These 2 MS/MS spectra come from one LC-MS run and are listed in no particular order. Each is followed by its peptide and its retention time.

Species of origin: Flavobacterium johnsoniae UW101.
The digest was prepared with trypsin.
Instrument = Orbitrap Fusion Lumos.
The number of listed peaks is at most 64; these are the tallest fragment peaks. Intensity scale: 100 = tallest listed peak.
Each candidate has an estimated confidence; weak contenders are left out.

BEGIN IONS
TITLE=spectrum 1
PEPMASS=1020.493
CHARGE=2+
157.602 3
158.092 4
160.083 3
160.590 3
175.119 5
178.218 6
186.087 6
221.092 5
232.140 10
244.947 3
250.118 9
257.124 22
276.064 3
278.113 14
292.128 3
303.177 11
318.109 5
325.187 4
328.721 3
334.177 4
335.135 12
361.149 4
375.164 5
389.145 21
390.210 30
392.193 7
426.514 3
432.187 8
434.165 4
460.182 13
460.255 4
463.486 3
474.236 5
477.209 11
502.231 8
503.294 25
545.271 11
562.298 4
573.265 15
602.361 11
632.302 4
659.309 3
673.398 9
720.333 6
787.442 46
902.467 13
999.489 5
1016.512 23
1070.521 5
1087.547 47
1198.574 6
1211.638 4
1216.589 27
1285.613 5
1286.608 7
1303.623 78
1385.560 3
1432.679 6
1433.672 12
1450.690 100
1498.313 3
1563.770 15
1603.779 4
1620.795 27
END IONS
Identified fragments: 158.09 = y1-17 | 175.12 = y1 | 186.09 = int(AN) | 221.09 = int(YG) | 232.14 = y2 | 250.12 = int(NY-28) | 257.12 = b3 | 278.11 = int(NY) | 303.18 = y3 | 334.18 = int(YGI) | 335.14 = int(NYG) | 390.21 = y4 | 460.18 = b5-17 | 477.21 = b5 | 503.29 = y5 | 573.27 = b6-17 | 602.36 = y6 | 673.40 = y7 | 720.33 = b7-17 | 787.44 = y8 | 902.47 = y9 | 999.49 = y10-17 | 1016.51 = y10 | 1070.52 = y11-17 | 1087.55 = y11 | 1198.57 = y12-18 | 1216.59 = y12 | 1285.61 = y13-18 | 1286.61 = y13-18+i | 1303.62 = y13 | 1432.68 = y14-18 | 1433.67 = y14-17 | 1450.69 = y14 | 1563.77 = y15 | 1603.78 = y16-17 | 1620.80 = y16
Possible identities:
1. AANYGIFSEANDNAVLSAGR | very high
Retention time: 38.4 min

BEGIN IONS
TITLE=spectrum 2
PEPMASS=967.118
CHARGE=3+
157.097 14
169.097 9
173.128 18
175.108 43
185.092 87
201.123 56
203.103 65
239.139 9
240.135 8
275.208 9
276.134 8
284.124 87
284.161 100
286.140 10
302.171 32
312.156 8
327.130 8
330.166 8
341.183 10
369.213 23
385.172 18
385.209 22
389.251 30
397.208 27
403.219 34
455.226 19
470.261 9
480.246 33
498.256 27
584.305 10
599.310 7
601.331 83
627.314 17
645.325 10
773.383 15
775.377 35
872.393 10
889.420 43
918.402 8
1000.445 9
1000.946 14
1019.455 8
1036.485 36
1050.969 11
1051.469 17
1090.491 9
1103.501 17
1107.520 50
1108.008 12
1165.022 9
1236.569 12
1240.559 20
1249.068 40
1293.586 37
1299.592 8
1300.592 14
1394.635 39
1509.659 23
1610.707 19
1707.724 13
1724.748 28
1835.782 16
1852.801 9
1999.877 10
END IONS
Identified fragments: 169.10 = int(PA) | 173.13 = int(TV-28) | 175.11 = a2 | 185.09 = b2-18 | 201.12 = int(TV) | 203.10 = b2 | 275.21 = y2 | 276.13 = int(FQ) | 284.12 = int(PAD) | 284.16 = b3-18 | 302.17 = b3 | 312.16 = int(DLT-18) | 327.13 = int(PDN) | 330.17 = int(DLT) | 369.21 = int(VTPA) | 385.17 = int(TPAD) | 385.21 = b4-18 | 389.25 = y3 | 397.21 = int(PADL) | 403.22 = b4 | 455.23 = int(PDNK) | 498.26 = int(PADLT) | 584.31 = y5-17 | 601.33 = y5 | 645.33 = int(PADLTF) | 775.38 = y6 | 872.39 = y7-17 | 889.42 = y7 | 918.40 = y16-17(2+) | 1000.45 = y17(2+) | 1000.95 = y17(2+)+i | 1019.46 = y8-17 | 1036.49 = y8 | 1050.97 = y18(2+) | 1051.47 = y18(2+)+i | 1090.49 = y9-17 | 1107.52 = y9 | 1165.02 = y20(2+) | 1236.57 = y10 | 1240.56 = y22-17(2+) | 1249.07 = y22(2+) | 1293.59 = y11 | 1299.59 = y23(2+) | 1394.64 = y12 | 1509.66 = y13 | 1610.71 = y14 | 1707.72 = y15-17 | 1724.75 = y15 | 1835.78 = y16-17 | 1852.80 = y16 | 1999.88 = y17
Possible identities:
1. TTVTPADLTFQNTDTGEAFNC[Propionamide]PDNKK | high
Retention time: 34.6 min